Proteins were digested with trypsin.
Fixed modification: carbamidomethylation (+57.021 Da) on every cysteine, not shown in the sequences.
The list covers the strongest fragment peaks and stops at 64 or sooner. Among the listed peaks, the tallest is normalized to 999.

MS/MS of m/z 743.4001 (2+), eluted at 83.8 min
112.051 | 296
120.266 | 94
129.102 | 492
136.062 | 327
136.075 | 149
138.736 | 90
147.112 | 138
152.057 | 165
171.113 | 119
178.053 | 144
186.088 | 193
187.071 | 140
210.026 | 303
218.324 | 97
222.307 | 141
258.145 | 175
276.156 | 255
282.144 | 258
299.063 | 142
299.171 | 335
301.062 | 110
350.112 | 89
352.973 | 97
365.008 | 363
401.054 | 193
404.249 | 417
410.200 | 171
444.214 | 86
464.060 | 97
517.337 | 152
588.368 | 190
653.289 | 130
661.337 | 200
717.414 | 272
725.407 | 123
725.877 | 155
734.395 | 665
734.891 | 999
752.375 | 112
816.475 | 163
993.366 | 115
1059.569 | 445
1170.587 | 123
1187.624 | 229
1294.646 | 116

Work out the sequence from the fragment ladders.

The precursor m/z of 743.4001 at charge 2+ translates to a neutral mass of 1484.786 Da.

y series, reading in from the C-terminus, initial value water plus a proton (19.018):
y1 147.112: +128.094 = K
y2 276.156: +129.044 = E
y3 404.249: +128.093 = K
y4 517.337: +113.088 = L/I
y5 588.368: +71.031 = A
y6 717.414: +129.046 = E
y7 816.475: +99.061 = V
y9 1059.569: +243.094 = maybe D + Q, or E + N, or G + W; order not shown
y10 1187.624: +128.055 = Q
Step from the final y ion to the whole peptide (MH+): 298.17 = an unread stretch

b ions, from the N-terminus, starting at a proton (1.007):
b2 186.088: +185.081 = maybe A + N, or G + Q; order not shown
b3 299.171: +113.083 = L/I

These singly charged ions give only part of the sequence: [gap 185.081]LQ[gap 243.094]VEALKEK. Any L could be I.

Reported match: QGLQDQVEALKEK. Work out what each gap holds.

The gap of 185.081 is QG, calculated 185.080.
The gap of 243.094 is DQ, calculated 243.086.
The whole peptide comes to 1484.783 Da, against 1484.786 measured.

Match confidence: 0.99
Annotation: 129.102 is y1-H2O+, 147.112 is y1+, 171.113 is int GL, 186.088 is b2+, 258.145 is y2-H2O+, 276.156 is y2+, 282.144 is b3-NH3+, 299.171 is b3+, 404.249 is y3+, 410.200 is b4-NH3+, 517.337 is y4+, 588.368 is y5+, 653.289 is b6-NH3+, 661.337 is b12-H2O++, 717.414 is y6+, 734.395 is p-H2O++, 734.891 is p-NH3++, 816.475 is y7+, 1059.569 is y9+, 1170.587 is y10-NH3+, 1187.624 is y10+